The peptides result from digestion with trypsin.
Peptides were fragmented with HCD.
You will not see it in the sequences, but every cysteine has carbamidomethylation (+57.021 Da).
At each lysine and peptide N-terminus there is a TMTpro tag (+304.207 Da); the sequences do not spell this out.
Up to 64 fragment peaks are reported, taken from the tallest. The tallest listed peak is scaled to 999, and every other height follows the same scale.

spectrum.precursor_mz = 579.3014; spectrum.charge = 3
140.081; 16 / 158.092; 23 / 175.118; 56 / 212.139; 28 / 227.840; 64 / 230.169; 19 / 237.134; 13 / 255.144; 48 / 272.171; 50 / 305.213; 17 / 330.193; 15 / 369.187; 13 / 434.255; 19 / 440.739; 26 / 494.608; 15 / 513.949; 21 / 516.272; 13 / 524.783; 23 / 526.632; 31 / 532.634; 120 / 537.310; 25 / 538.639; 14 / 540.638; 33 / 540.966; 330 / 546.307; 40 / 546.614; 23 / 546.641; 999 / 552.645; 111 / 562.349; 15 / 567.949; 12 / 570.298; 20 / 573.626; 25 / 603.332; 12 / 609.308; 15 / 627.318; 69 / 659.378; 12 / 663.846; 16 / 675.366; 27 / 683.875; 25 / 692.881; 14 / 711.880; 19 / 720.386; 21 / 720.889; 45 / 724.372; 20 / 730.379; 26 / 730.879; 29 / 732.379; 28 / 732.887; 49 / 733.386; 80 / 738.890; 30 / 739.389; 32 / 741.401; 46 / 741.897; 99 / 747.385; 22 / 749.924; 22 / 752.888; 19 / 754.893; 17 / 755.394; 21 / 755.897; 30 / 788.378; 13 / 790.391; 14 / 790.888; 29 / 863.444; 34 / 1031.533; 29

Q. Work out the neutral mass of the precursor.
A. With 1.00728 as the proton mass, (m/z − 1.00728) × 3 = 1734.882 Da.

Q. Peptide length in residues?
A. Residue count: 12.

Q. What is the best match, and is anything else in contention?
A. ERS(+79.97)VPRGPSNPR (almost certain)

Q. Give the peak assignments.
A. 158.092 -> y1-NH3; 175.118 -> y1; 255.144 -> y2-NH3; 272.171 -> y2; 305.213 -> whole tag; 330.193 -> b3-H3PO4²⁺; 369.187 -> y3-NH3; 434.255 -> b1; 440.739 -> y8²⁺; 524.783 -> y10-H3PO4²⁺; 546.641 -> prec-H3PO4³⁺; 570.298 -> y5; 573.626 -> prec-NH3³⁺; 609.308 -> y6-H2O; 627.318 -> y6; 659.378 -> b3-H3PO4; 683.875 -> b10-H3PO4²⁺; 863.444 -> y8-NH3

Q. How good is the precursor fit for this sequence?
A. The error is -1.6 ppm, given a calculated m/z of 579.3023.

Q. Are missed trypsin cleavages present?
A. Cleavage did not occur after R2 and R6; the total is 2.

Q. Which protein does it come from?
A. Cytospin-B (SPECC1, Q5M775), residues 118 to 129.